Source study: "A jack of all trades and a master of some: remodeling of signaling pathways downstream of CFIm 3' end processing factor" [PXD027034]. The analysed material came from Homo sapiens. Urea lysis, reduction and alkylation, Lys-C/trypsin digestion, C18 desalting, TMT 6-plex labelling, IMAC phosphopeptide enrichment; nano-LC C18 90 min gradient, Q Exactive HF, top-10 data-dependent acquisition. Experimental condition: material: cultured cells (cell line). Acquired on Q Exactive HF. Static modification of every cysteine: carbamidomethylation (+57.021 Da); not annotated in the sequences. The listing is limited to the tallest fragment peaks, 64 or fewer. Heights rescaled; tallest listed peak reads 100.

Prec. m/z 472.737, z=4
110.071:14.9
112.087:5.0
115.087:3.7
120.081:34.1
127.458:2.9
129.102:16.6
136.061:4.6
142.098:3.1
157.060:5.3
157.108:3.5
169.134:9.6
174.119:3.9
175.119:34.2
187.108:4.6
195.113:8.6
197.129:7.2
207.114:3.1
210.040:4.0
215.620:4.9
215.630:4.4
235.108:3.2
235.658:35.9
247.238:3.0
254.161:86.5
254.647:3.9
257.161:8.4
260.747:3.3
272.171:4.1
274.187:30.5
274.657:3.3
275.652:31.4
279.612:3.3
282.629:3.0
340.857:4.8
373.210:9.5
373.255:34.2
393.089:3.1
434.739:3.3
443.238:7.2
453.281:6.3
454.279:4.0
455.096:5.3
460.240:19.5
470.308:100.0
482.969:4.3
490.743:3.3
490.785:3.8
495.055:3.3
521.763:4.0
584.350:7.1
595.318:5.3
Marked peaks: 175.119 y1+ | 274.187 y2+ | 373.255 y3+ | 470.308 y4+ | 235.658 y4++ | 584.350 y5+ | 254.161 b2+ | 279.612 b4++ | 157.108 y1-H2O+ | 257.161 y2-NH3+ | 453.281 y4-NH3+ | 373.210 b3-H2O+ | 187.108 b3-H2O++ | 460.240 b4-H3PO4+ | 443.238 b8-H3PO4++ | 169.134 internal PV-CO | 197.129 internal PV | 207.114 internal FS-CO | 235.108 internal FS | 110.071 immonium H | 112.087 immonium R-NH3 | 120.081 immonium F | 454.279 y4-NH3+ iso1
ID: RPHS(ph)PEKAFSSNPVVR [0.95]
Formula: C79H127N26O26P; Source protein: Nuclear cap-binding protein subunit 3 (NCBP3, Q53F19); Neutral mass: 1886.919 Da